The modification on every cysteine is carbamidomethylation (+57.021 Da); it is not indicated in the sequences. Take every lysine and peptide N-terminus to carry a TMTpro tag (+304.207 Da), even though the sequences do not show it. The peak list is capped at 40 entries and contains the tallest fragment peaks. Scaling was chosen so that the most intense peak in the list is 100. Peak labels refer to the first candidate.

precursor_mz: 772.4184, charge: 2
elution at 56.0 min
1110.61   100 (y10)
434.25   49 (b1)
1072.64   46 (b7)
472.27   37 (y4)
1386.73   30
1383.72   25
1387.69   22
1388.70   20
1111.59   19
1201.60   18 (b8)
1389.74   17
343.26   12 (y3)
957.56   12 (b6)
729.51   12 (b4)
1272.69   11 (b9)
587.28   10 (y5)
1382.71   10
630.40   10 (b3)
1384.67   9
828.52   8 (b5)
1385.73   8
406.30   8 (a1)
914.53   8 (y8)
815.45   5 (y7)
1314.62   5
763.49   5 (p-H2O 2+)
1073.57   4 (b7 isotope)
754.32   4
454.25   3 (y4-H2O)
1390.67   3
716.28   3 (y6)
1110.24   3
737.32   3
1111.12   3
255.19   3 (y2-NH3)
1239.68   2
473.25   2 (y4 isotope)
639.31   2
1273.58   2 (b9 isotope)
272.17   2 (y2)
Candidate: EPVVVEDEAPR (confidence 0.99)
Elemental formula: C61[13C]7H111N15[15N]2O23; Monoisotopic mass: 1542.8214 Da; Cleavages seen: 8 of 10; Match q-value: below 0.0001; Species: Streptomyces formicae; Order not fixed by the main ion series: P2-V3, P10-R11

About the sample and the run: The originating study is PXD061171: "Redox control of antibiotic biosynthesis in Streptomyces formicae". organism=Streptomyces formicae. Enzyme used for proteolysis: trypsin. The fragmentation method was CID, and the measurements were made on Orbitrap Eclipse. Fragment masses are of low resolution, good to about 0.5 m/z.